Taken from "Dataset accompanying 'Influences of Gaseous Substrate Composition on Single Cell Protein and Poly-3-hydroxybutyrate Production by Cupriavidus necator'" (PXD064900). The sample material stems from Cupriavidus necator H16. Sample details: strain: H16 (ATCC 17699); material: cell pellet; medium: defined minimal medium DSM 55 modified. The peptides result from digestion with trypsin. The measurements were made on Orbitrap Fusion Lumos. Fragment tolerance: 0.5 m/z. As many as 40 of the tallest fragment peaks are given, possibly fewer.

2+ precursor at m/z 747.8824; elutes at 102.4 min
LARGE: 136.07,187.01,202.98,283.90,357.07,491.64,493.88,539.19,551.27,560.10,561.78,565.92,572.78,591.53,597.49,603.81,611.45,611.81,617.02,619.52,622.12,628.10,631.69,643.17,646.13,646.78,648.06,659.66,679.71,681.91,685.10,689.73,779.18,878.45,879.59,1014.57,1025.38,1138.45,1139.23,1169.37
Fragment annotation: {"imm. Y": 136.07, "b2": 187.01, "b4": 357.07, "b6": 617.02, "y10(2+)": 619.52, "y6": 779.18, "y7": 878.45, "y7 iso1": 879.59, "y8": 1025.38, "y9": 1138.45}
Rank 1: ADAVLFVTPEYNR
Probability correct: 0.99
Modified residues: none | Formula: C68H103N17O21 | Theoretical neutral mass: 1493.7514 Da | Backbone bonds with an ion: 6 of 12 | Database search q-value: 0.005 | Organism: Cupriavidus necator